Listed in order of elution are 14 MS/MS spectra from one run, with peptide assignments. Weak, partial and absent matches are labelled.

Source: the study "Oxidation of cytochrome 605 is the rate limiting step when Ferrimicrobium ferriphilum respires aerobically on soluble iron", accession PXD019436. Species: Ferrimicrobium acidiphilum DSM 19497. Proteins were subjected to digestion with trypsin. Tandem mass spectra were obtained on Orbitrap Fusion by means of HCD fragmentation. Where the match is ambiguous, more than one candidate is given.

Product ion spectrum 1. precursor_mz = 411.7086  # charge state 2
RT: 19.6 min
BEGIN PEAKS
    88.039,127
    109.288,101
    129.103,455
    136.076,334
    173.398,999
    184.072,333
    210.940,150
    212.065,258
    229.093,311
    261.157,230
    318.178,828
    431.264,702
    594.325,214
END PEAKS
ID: NNYLGNK
Match confidence: 99%
Error: -0.6 ppm
Explained peaks:
129.10  y1-H2O
136.08  immonium Y
212.07  b2-NH3
229.09  b2
261.16  y2
318.18  y3
431.26  y4
594.33  y5

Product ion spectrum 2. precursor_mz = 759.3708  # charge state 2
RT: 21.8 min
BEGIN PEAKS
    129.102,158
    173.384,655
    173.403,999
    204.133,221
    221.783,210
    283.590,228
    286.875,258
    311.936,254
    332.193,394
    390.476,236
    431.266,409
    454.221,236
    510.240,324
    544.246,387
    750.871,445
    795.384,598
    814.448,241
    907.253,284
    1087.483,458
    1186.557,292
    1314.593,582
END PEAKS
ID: HRTDVADYEVGAGK
Match confidence: 90%
Error: +0.0 ppm
Explained peaks:
129.10  y1-H2O
204.13  y2
332.19  y4
431.27  y5
510.24  b4
544.25  b9++
750.87  prec-NH3++
795.38  b7
1087.48  b9
1186.56  b10
1314.59  b12

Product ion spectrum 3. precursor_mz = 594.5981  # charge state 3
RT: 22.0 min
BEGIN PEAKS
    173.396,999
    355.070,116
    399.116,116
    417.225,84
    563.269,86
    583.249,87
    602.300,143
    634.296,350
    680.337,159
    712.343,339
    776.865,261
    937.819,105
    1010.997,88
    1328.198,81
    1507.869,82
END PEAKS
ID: DNEGVDLGADKM[+15.9949]AM[+15.9949]QR
Match confidence: 60%
Runners-up: something else - 40%
Explained peaks:
399.12  b4-NH3
634.30  y11++
680.34  y13-CH4SO++
712.34  y13++
776.87  y14++

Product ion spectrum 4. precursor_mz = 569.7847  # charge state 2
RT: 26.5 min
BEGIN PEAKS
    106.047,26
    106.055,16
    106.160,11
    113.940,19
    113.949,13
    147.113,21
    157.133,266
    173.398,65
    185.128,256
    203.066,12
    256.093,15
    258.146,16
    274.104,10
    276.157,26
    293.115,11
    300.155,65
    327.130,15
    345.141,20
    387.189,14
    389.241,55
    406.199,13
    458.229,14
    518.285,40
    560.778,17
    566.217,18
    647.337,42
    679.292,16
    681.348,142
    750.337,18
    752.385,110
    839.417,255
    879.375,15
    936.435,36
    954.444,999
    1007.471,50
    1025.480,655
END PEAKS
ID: IADSAYELEK
Match confidence: 99%
Error: -0.5 ppm
Explained peaks:
147.11  y1
157.13  a2
185.13  b2
203.07  internal DS
256.09  internal ADS-H2O
258.15  y2-H2O
274.10  internal ADS
276.16  y2
293.12  internal YE
300.16  b3
345.14  internal ADSA
387.19  b4
389.24  y3
406.20  internal YEL
458.23  b5
518.29  y4
560.78  prec-H2O++
681.35  y5
750.34  b7
752.39  y6
839.42  y7
936.44  y8-H2O
954.44  y8
1007.47  y9-H2O
1025.48  y9

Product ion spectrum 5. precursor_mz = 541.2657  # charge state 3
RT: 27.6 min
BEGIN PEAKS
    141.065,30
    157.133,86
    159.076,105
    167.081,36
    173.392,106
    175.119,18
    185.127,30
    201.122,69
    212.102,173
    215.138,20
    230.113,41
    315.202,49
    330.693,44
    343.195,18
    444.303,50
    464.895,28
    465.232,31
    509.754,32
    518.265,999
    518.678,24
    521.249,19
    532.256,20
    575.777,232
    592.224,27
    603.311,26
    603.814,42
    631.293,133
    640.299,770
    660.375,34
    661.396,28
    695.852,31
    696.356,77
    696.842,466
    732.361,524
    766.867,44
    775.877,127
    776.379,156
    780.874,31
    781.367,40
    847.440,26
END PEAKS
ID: ASAIEDPYDTDRIR
Match confidence: 99%
Error: +0.6 ppm
Explained peaks:
141.07  b2-H2O
157.13  internal AI-CO
159.08  b2
175.12  y1
185.13  internal AI
212.10  b3-H2O
230.11  b3
315.20  a4
330.69  y5++
343.20  b4
444.30  y3
464.90  y11+++
465.23  y11+++ isotope
509.75  y8-NH3++
518.27  y8++
575.78  y9++
592.22  internal PYDTD
631.29  y10-H2O++
640.30  y10++
660.38  y5
696.84  y11++
732.36  y12++
766.87  y13-H2O++
775.88  y13++
776.38  y13++ isotope

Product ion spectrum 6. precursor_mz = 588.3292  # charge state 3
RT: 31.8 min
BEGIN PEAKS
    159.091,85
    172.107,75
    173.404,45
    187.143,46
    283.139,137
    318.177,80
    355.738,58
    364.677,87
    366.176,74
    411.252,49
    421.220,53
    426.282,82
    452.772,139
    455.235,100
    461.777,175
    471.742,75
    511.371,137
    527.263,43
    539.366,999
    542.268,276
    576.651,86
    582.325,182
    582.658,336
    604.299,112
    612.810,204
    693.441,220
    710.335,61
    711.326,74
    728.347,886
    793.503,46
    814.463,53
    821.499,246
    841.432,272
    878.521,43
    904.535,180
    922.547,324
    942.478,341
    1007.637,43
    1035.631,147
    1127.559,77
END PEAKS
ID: RVIGLPGQTIWSHNGK
Match confidence: 99%
Error: +1.1 ppm
Explained peaks:
159.09  immonium W
283.14  internal PGQ
318.18  y3
364.68  y6++
411.25  b8++
421.22  y7++
426.28  b4
452.77  b9-H2O++
455.24  y4
461.78  b9++
471.74  y8++
511.37  a5
527.26  y9-NH3++
539.37  b5
542.27  y5
582.33  prec-H2O+++
582.66  prec-NH3+++
604.30  y11-NH3++
612.81  y11++
693.44  b7
710.34  y6-H2O
711.33  y6-NH3
728.35  y6
793.50  a8
821.50  b8
841.43  y7
904.54  b9-H2O
922.55  b9
942.48  y8
1007.64  a10
1035.63  b10
1127.56  y10

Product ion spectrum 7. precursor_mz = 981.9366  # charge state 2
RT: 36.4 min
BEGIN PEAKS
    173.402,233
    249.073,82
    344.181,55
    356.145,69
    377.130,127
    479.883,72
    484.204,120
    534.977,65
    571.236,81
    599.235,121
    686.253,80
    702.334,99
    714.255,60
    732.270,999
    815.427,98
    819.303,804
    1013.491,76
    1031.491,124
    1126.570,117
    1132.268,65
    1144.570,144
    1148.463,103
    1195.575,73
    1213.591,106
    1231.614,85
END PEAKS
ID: LETVGSDITDLSPEEQDD
Match confidence: 90%
Error: -0.1 ppm
Explained peaks:
249.07  y2
344.18  b3
356.15  internal PEE
377.13  y3
484.20  internal PEEQ
599.24  internal PEEQD
702.33  b7
714.26  y6-H2O
732.27  y6
815.43  b8
819.30  y7
1013.49  b10-H2O
1031.49  b10
1126.57  b11-H2O
1144.57  b11
1148.46  y10
1213.59  b12-H2O
1231.61  b12

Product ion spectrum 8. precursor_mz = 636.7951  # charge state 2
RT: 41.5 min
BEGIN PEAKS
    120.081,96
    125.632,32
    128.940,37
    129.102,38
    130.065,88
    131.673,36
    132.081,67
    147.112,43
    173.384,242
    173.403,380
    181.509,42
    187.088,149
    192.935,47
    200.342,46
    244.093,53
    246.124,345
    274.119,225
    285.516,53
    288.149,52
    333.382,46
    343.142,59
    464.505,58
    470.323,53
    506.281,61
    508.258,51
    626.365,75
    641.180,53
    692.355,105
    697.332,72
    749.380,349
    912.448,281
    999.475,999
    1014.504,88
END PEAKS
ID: SWSYGWSMLR
Match confidence: 99%
Error: -0.1 ppm
Explained peaks:
246.12  a2
274.12  b2
343.14  b3-H2O
506.28  y4
692.36  y5
749.38  y6
912.45  y7
999.48  y8

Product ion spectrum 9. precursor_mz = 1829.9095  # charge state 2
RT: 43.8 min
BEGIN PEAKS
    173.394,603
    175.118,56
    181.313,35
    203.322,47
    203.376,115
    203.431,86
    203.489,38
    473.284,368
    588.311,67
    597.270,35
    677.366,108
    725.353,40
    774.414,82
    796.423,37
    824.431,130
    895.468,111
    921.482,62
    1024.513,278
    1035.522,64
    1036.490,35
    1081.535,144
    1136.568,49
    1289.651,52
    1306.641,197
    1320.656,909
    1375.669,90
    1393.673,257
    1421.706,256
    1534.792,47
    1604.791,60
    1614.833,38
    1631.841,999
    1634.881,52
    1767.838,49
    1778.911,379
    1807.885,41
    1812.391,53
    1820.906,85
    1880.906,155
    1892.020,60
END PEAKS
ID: VKGGTAYFAEGPGASPNYIFPLTPSTNFSVDNLAR
Match confidence: 99%
Error: -1.6 ppm
Explained peaks:
175.12  y1
473.28  y4
588.31  y5
677.37  b7
774.41  y7
824.43  b8
895.47  b9
921.48  y8
1024.51  b10
1035.52  y9
1081.54  b11
1136.57  y10
1289.65  y24++
1306.64  b14
1320.66  y12
1375.67  b15-H2O
1393.67  b15
1421.71  y13
1534.79  y14
1631.84  y15
1767.84  b18
1778.91  y16
1820.91  prec-H2O++
1880.91  b19

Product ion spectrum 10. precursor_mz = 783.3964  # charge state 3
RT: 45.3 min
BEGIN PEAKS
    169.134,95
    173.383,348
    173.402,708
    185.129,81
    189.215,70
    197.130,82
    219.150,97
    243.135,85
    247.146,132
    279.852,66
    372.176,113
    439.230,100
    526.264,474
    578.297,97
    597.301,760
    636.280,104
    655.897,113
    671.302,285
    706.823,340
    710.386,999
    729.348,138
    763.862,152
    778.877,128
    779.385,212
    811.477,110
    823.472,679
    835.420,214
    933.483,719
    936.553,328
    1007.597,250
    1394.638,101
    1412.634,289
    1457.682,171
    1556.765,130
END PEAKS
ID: VFFTTSGTEANDAALLLASTYR
Match confidence: 90%
Error: -0.9 ppm
Explained peaks:
185.13  internal AL
219.15  a2
247.15  b2
439.23  y3
526.26  y4
578.30  b5-H2O
597.30  y5
710.39  y6
823.47  y7
936.55  y8
1007.60  y9
1394.64  b14-H2O
1412.63  b14

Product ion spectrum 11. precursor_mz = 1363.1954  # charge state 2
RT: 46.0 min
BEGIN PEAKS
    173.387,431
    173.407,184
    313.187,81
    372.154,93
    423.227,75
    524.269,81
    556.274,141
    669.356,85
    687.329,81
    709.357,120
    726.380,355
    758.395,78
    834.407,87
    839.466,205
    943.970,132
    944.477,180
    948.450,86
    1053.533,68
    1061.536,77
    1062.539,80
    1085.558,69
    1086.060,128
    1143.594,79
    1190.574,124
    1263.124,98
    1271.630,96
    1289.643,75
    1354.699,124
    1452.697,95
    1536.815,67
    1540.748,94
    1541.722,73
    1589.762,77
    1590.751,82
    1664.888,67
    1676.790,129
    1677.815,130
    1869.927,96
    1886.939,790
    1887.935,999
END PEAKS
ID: AIQQDLGIPISHYVELNFYTFEK
Match confidence: 99%
Error: -1.3 ppm
Explained peaks:
313.19  b3
372.15  internal QQD
423.23  y3
524.27  y4
556.27  b5
669.36  b6
687.33  y5
709.36  b7-NH3
726.38  b7
834.41  y6
839.47  b8
943.97  y15++
944.48  y15++ isotope
948.45  y7
1061.54  y8
1062.54  y8 isotope
1085.56  y18++
1086.06  y18++ isotope
1143.59  b20-NH3++
1190.57  y9
1271.63  y10-H2O
1289.64  y10
1354.70  prec-NH3++
1452.70  y11
1589.76  y12
1664.89  b15
1676.79  y13
1869.93  y15-NH3
1886.94  y15
1887.94  y15 isotope

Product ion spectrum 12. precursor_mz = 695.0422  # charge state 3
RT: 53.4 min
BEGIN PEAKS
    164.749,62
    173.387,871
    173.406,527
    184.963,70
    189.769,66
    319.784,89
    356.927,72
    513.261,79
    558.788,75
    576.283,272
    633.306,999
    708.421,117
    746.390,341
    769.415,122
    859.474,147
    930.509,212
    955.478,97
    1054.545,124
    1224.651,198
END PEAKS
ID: GVDLEIAAGEVVALLGPSGMGK
Match confidence: 90%
Error: +0.8 ppm
Explained peaks:
576.28  y6
633.31  y7
746.39  y8
769.42  b8
859.47  y9
930.51  y10
955.48  b10
1054.55  b11
1224.65  b13

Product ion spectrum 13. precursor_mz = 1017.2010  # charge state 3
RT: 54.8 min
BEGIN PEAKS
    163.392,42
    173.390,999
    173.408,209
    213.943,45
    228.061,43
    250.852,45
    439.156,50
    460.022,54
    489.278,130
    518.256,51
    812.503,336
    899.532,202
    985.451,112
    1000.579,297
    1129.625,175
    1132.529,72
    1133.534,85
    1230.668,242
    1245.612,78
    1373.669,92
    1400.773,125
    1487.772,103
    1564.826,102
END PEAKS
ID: IQEELGWEFIQIYGLTETSPLLTVNR
Match confidence: 90%
Error: +0.1 ppm
Explained peaks:
489.28  y4
812.50  y7
899.53  y8
985.45  b8
1000.58  y9
1129.63  y10
1132.53  b9
1133.53  b9 isotope
1230.67  y11
1245.61  b10
1373.67  b11
1400.77  y13

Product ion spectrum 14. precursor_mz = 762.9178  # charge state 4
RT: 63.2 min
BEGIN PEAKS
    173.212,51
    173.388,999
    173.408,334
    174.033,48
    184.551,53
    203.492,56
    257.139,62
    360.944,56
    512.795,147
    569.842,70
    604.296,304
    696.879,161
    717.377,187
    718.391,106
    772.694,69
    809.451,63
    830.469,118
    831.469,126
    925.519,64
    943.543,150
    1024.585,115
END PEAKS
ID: LTIAQALNQALDSALAEDPAVIILGEDVGK
Match confidence: 60%
Runners-up: something else - 40%
Explained peaks:
512.80  y10-H2O++
604.30  y6
717.38  y7
830.47  y8
831.47  y8 isotope
925.52  y9-H2O
943.54  y9
1024.59  b10